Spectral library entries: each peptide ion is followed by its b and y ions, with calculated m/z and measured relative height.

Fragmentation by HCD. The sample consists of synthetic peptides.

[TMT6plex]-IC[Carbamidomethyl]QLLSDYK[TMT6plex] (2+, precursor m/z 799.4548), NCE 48
343.254:999 <b1>
376.276:519 <y1>
503.285:869 <b2>
539.339:709 <y2>
631.344:819 <b3>
654.366:80 <y3>
741.398:130 <y4>
744.428:300 <b4>
854.482:50 <y5>
857.512:50 <b5>
944.544:20 <b6>
967.566:20 <y6>
1059.571:60 <b7>

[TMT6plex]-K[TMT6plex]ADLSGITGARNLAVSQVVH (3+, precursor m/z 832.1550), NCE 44
156.077:999 <y1>
255.145:130 <y2>
294.218:20 <b1++>
387.250:170 <b3++>
443.792:20 <b4++>
487.308:20 <b5++>
515.818:80 <b6++>
572.361:50 <b7++>
587.428:100 <b1>
622.884:30 <b8++>
651.395:40 <b9++>
658.465:20 <b2>
686.914:30 <b10++>
764.964:30 <b11++>
773.492:120 <b3>
821.986:20 <b12++>
878.528:40 <b13++>
886.576:20 <b4>
914.046:80 <b14++>
963.580:30 <b15++>
973.608:20 <b5>
1007.096:40 <b16++>
1030.630:30 <b6>
1071.126:50 <b17++>
1143.714:20 <b7>

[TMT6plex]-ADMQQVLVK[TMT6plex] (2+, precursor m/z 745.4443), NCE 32
301.207:270 <b1>
344.252:40 <y4++>
376.276:969 <y1>
416.234:999 <b2>
475.344:519 <y2>
547.275:260 <b3>
588.428:619 <y3>
675.333:440 <b4>
687.497:360 <y4>
803.392:669 <b5>
815.555:240 <y5>
902.460:709 <b6>
943.614:170 <y6>
1015.544:599 <b7>
1074.654:350 <y7>
1114.613:440 <b8>
1189.681:190 <y8>

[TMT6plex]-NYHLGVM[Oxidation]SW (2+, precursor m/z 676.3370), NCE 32
205.097:100 <y1>
292.129:100 <y2>
344.213:60 <b1>
379.213:140 <b4++>
407.724:689 <b5++>
439.165:70 <y3>
457.258:410 <b6++>
507.276:240 <b2>
530.776:420 <b7++>
574.292:90 <b8++>
644.335:999 <b3>
708.339:20 <y6>
757.419:300 <b4>
814.441:310 <b5>
913.509:240 <b6>
1060.545:30 <b7>

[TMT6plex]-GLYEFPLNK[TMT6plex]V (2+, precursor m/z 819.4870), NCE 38
287.192:400 <b1>
400.276:500 <b2>
475.344:230 <y2>
563.339:350 <b3>
589.387:280 <y3>
692.382:999 <b4>
702.471:80 <y4>
760.948:180 <b9++>
799.524:999 <y5>
839.450:629 <b5>
936.503:60 <b6>
946.592:290 <y6>
1049.587:90 <b7>
1075.635:120 <y7>
1163.630:90 <b8>
1238.698:110 <y8>
1351.782:30 <y9>

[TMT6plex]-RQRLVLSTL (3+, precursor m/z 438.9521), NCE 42
132.102:999 <y1>
193.639:33 <b1++>
233.150:216 <y2>
257.669:50 <b2++>
335.719:699 <b3++>
386.271:183 <b1>
392.261:400 <b4++>
401.263:117 <y7++>
441.795:882 <b5++>
498.337:350 <b6++>
514.330:67 <b2>
541.853:200 <b7++>

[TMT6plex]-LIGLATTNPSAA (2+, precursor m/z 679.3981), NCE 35
161.092:80 <y2>
248.124:90 <y3>
343.254:250 <b1>
345.177:669 <y4>
456.338:260 <b2>
459.220:40 <y5>
513.360:290 <b3>
626.444:729 <b4>
697.481:999 <b5>
798.529:490 <b6>
899.576:260 <b7>
1013.619:649 <b8>